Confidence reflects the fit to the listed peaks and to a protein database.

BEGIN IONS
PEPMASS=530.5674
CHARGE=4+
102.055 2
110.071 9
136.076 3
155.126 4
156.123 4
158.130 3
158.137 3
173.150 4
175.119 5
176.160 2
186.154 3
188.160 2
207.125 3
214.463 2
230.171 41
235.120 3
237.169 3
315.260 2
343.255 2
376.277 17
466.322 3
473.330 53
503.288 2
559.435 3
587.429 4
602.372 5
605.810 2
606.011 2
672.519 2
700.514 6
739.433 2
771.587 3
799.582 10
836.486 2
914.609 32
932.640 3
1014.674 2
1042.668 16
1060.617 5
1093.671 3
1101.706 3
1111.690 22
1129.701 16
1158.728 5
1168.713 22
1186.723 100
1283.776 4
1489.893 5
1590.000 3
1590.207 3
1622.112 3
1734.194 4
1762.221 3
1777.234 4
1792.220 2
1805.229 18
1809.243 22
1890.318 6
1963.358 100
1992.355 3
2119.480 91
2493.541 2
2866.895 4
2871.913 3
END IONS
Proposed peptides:
1) (tmt)-K(tmt)LVDQSGPPHEPK(tmt) (confidence 99%)
Molecular formula: C87[13C]12H162N21[15N]3O26 | Calculated mass: 2118.2406 Da | Matched intensity: 54% | Bond coverage: 12 of 12 | Protein: Double-stranded RNA-specific adenosine deaminase (ADAR, P55265) | Organism: Homo sapiens | Observed mass: 2118.240 Da | Termini: one end was not made by the enzyme | Stretches of unproven order: none
Peak assignments: y1 = 376.277 | y2 = 473.330 | y2^2 = 237.169 | y3 = 602.372 | y4 = 739.433 | y5 = 836.486 | b1 = 587.429 | b2 = 700.514 | b3 = 799.582 | b4 = 914.609 | b5 = 1042.668 | b6 = 1129.701 | b7 = 1186.723 | b8 = 1283.776 | b6-18 = 1111.690 | b7-18 = 1168.713 | a1 = 559.435 | a2 = 672.519 | a3 = 771.587 | a5 = 1014.674 | a6 = 1101.706 | a7 = 1158.728 | PH-28 internal = 207.125 | PH internal = 235.120 | E immonium = 102.055 | H immonium = 110.071 | whole tag = 230.171

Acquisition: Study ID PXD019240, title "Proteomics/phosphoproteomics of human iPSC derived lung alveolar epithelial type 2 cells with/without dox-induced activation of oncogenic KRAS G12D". The sample was taken from Homo sapiens. Experimental condition: strain: iPSC line with NKX2-1 GFP and SFTPC tdTomato reporters; material: iPSC-derived alveolar epithelial type 2 cells; genotype: doxycycline-inducible KRAS G12D in AAVS1; extract: whole proteome; tmt mix: doxycycline vs vehicle. The proteins had been digested by trypsin. Acquisition instrument: Q Exactive HF-X. These are deconvoluted peaks, so an ion of higher charge, the precursor included, can appear at its 1+ m/z.